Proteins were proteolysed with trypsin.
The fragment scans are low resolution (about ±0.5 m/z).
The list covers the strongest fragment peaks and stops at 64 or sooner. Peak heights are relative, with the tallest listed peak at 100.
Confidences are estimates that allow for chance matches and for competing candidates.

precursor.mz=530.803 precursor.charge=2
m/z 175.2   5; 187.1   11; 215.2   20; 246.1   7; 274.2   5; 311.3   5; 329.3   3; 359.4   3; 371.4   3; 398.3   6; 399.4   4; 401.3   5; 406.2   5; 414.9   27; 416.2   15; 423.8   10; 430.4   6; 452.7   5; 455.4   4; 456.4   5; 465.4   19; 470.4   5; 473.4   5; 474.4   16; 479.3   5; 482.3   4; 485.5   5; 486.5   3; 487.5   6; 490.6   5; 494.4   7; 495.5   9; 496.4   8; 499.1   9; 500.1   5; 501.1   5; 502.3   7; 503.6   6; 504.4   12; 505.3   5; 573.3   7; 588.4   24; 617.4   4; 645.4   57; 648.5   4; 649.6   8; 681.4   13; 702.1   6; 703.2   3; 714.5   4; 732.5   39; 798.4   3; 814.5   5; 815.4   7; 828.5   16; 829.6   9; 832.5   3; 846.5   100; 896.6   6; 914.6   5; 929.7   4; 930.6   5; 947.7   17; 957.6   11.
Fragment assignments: 846.5 y9 | 645.4 y7 | 732.5 y8 | 414.9 y9-H2O++ | 588.4 y6 | 215.2 b2 | 465.4 y10-H2O++ | 947.7 y10 | 828.5 y9-H2O | 474.4 y10++ | 416.2 b4 | 187.1 a2 | 423.8 y9++ | 829.6 y9-H2O iso1 | 246.1 y2 | 815.4 b9 | 896.6 b10-H2O | 430.4 y4 | 398.3 b4-H2O | 473.4 b5 | 914.6 b10 | 311.3 b3-H2O | 714.5 y8-H2O | 359.4 y3 | 798.4 b9-NH3 | 329.3 b3
Ranked matches: {"LTNSGGTALVK": "confident"}
Formula: C45H81N13O16; Calculated mass: 1059.5924 Da; Share of listed intensity explained: 67%; Cleavages seen: 9 of 10; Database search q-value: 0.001; Order not shown by the fragments: G6-T7